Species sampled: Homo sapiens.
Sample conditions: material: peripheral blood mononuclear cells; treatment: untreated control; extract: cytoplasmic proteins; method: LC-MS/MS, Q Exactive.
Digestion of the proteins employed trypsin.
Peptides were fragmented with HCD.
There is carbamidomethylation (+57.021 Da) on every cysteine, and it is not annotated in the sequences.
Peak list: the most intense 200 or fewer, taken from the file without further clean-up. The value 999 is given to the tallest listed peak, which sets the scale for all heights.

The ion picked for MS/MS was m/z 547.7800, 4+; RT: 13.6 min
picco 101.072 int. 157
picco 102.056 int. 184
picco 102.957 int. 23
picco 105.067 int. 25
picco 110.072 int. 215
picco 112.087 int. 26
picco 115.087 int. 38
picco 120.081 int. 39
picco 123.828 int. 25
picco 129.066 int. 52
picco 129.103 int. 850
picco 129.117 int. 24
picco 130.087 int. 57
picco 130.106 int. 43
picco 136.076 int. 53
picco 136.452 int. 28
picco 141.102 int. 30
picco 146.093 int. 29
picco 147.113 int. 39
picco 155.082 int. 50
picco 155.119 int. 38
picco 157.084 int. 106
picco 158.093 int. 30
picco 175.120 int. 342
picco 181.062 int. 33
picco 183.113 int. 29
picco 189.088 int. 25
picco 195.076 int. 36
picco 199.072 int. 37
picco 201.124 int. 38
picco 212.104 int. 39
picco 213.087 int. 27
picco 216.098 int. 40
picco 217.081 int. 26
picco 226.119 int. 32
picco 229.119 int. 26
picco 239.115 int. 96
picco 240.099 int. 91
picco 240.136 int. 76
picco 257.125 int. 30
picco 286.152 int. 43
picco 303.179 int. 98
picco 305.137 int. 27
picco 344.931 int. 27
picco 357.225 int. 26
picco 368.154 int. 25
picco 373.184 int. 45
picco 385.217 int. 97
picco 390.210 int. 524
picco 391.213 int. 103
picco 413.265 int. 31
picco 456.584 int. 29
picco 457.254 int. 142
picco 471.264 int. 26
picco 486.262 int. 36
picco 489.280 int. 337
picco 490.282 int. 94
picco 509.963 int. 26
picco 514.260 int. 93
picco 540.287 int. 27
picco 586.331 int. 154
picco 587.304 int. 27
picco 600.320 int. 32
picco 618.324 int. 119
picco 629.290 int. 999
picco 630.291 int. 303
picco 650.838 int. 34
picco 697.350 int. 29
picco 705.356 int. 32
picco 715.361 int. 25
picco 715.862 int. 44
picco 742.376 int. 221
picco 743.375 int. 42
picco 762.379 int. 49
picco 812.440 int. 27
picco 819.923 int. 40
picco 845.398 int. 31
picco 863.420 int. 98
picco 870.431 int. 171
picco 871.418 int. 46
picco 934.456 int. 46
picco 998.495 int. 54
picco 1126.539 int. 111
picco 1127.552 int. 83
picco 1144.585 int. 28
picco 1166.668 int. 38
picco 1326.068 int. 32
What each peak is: 101.072 Q immonium, 102.056 E immonium, 112.087 R-NH3 immonium, 120.081 b2-NH3++, 158.093 y1-NH3, 175.120 y1, 189.088 int(SE-CO), 199.072 int(SE-H2O), 201.124 int(VE-CO), 216.098 int(SQ), 217.081 int(SE), 229.119 int(VE), 257.125 int(QQ), 286.152 y2-NH3, 303.179 y2, 357.225 a3, 373.184 y3-NH3, 385.217 b3, 390.210 y3, 391.213 y3 13C, 471.264 y4-H2O, 489.280 y4, 490.282 y4 13C, 514.260 b4, 587.304 y11-NH3++, 600.320 y5-H2O, 618.324 y5, 629.290 b5, 630.291 b5 13C, 650.838 y12-H2O++, 705.356 y6, 715.361 y13-NH3++, 742.376 b6, 743.375 b6 13C, 762.379 y7, 863.420 y8, 870.431 b7, 934.456 y9, 998.495 b8, 1126.539 b9, 1127.552 b9 13C
Sequences that fit:
#1 RVEEDIQQQKATGSEVSQR (0.99)
Modifications: none
Molecular formula: C88H150N30O35
Monoisotopic mass: 2187.0880 Da
Mass error: +1.3 ppm
Bond coverage: 16 of 18
Taxon: Homo sapiens
Neutral mass: 2187.091 Da
Residues the ladder does not order: R1-E3